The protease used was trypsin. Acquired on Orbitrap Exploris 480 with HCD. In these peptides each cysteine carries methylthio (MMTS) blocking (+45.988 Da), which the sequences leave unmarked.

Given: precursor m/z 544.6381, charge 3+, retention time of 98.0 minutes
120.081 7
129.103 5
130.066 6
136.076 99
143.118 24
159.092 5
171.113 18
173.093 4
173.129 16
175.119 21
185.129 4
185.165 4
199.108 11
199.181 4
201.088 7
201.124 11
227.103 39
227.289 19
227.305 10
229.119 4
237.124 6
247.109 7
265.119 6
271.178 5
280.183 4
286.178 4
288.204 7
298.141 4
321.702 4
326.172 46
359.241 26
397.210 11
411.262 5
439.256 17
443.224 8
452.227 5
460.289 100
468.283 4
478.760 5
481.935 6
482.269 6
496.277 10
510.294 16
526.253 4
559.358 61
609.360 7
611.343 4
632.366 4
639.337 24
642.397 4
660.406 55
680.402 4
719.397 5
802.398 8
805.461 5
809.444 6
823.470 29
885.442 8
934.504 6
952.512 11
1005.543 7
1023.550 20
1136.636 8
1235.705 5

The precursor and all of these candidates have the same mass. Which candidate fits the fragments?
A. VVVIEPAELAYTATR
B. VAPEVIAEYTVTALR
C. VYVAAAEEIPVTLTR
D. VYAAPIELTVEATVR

B - VAPEVIAEYTVTALR.

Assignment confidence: near certain, 99%
Ions assigned: y4 (460.289); imm(Y) (136.076); y5 (559.358); y6 (660.406); PEV internal (326.172); PE internal (227.103); y7 (823.470); y3 (359.241); a2 (143.118); PEVIAE internal (639.337); y1 (175.119); y9 (1023.550); b2 (171.113); PEVI internal (439.256); TV-CO internal (173.129); PEVIA internal (510.294); b4 (397.210); PE-CO internal (199.108); y8 (952.512); TV internal (201.124); b5 (496.277); y10 (1136.636); y9-H2O (1005.543); AE internal (201.088); y2 (288.204); YT-H2O internal (247.109); b6 (609.360); YT internal (265.119); y8-H2O (934.504); b8 (809.444); YT-CO internal (237.124); y11 (1235.705); y7-H2O (805.461); y2-NH3 (271.178); y6-H2O++ (321.702); APE internal (298.141); y6-H2O (642.397); TA internal (173.093); IA internal (185.129); TAL internal (286.178); a5 (468.283); b7 (680.402); EV internal (229.119); y5++ (280.183)